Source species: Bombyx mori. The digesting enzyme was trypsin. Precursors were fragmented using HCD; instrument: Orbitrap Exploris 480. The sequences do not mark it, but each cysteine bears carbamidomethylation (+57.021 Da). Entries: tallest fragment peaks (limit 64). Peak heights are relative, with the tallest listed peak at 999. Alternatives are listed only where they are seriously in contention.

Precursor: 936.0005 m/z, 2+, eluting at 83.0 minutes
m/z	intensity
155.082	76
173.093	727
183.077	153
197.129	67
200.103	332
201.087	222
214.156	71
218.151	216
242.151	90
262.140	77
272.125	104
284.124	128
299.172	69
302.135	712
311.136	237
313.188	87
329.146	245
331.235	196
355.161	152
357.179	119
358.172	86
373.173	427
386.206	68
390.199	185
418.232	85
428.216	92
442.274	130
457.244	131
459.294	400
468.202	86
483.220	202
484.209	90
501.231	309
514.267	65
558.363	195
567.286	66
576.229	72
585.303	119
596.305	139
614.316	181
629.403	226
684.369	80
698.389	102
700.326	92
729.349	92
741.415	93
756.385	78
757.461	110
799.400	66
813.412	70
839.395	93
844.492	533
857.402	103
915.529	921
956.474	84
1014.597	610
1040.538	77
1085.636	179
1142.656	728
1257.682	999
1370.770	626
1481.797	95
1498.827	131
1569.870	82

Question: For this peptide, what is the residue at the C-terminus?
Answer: K, lysine.

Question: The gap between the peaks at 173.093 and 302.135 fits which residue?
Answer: The residue matching the gap of 129.042 is glutamate (E), residue mass 129.043.

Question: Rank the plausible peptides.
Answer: TAEAQLDGAVASQAVQLAK
How sure: very high, 99%

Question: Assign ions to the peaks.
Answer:
  155.082 b2-18
  173.093 b2
  183.077 internal-AE-18
  200.103 internal-AQ
  201.087 internal-AE
  214.156 internal-QL-28
  218.151 y2
  242.151 internal-QL
  272.125 internal-AEA
  284.124 b3-18
  299.172 internal-QAV
  302.135 b3
  311.136 internal-EAQ-18
  313.188 internal-AQL
  329.146 internal-EAQ
  331.235 y3
  355.161 b4-18
  357.179 internal-QLD
  358.172 internal-ASQA
  373.173 b4
  386.206 internal-VASQ
  428.216 internal-AQLD
  459.294 y4
  483.220 b5-18
  484.209 b5-17
  501.231 b5
  558.363 y5
  596.305 b6-18
  614.316 b6
  629.403 y6
  729.349 b7
  757.461 y7
  839.395 b9-18
  844.492 y8
  857.402 b9
  915.529 y9
  956.474 b10
  1014.597 y10
  1085.636 y11
  1142.656 y12
  1257.682 y13
  1370.770 y14
  1481.797 y15-17
  1498.827 y15
  1569.870 y16

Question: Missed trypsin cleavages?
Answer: No missed cleavages.